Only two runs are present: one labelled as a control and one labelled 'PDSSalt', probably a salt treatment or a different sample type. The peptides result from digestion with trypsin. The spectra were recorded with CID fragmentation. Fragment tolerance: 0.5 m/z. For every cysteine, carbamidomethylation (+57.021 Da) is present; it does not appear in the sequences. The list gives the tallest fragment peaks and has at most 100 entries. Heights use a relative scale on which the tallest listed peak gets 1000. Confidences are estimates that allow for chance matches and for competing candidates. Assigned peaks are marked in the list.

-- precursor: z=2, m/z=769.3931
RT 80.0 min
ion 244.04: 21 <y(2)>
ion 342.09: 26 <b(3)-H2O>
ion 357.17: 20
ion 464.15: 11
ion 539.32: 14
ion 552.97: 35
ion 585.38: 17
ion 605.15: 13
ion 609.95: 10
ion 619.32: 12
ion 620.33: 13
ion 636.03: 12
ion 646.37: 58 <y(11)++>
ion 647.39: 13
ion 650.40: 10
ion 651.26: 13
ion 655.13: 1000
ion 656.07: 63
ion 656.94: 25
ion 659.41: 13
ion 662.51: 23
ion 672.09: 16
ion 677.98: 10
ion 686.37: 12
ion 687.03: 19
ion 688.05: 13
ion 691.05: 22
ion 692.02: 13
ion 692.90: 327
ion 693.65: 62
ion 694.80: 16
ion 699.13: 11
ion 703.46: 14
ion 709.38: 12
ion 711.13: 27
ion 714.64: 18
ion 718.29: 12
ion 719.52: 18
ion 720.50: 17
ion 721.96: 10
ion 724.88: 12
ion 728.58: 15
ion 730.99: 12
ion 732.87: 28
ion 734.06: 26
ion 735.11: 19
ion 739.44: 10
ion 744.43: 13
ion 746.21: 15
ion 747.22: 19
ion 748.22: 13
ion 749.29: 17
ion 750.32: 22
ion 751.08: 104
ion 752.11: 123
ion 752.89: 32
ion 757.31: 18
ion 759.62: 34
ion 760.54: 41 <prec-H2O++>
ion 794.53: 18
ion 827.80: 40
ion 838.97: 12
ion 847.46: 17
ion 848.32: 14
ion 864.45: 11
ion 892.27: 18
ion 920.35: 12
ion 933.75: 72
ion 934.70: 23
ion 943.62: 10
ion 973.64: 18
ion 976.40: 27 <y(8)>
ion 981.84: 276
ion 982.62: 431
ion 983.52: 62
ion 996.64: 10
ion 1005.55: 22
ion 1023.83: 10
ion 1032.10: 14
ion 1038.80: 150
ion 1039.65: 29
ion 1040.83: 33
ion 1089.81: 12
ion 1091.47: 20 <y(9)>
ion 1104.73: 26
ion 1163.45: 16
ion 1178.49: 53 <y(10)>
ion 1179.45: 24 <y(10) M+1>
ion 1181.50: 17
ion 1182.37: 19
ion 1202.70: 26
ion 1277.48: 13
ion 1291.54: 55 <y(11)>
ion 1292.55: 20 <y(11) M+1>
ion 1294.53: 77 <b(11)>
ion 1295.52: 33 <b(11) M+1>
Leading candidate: VFISDEFDDLLPK [90%]
Modified residues: none; Formula: C72H108N14O23; Calculated monoisotopic mass: 1536.7712 Da; Precursor mass error: +0.3 ppm; Matched intensity: 10%; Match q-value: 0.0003; Neutral mass: 1536.772 Da